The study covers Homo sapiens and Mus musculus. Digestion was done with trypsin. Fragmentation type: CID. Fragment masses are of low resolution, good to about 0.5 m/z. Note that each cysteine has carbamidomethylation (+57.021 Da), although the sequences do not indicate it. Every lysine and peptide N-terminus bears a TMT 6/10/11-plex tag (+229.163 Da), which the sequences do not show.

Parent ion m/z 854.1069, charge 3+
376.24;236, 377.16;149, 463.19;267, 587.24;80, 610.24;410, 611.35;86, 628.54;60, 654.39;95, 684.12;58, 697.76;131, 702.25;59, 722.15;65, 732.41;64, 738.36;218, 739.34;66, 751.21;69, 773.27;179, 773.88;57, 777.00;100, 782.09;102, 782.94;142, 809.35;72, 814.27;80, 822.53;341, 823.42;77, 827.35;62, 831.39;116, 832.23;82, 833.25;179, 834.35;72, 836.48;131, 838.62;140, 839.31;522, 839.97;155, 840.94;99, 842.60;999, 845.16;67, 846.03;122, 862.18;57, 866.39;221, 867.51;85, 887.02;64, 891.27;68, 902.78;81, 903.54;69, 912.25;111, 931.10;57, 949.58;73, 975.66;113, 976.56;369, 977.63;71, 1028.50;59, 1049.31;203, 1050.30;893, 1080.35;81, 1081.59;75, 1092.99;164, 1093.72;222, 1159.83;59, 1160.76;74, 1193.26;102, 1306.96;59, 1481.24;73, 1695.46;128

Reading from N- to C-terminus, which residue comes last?
K = lysine.

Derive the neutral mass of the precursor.
Neutral mass = 3 × (m/z − 1.00728) = 2559.299 Da.

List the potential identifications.
* FPLGGDDEVM(ox)SSTLQQFSK | 0.99

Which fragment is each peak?
y1 at 376.24, y2 at 463.19, b3 at 587.24, y3 at 610.24, y3 M+1 at 611.35, b11^2 at 697.76, y4 at 738.36, y4 M+1 at 739.34, b14-H2O^2 at 839.31, y5 at 866.39, y5 M+1 at 867.51, b15-H2O^2 at 902.78, b15^2 at 912.25, b17^2 at 1049.31, b18^2 or y18^2 at 1092.99

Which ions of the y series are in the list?
y1, y2, y3, y4 and y5.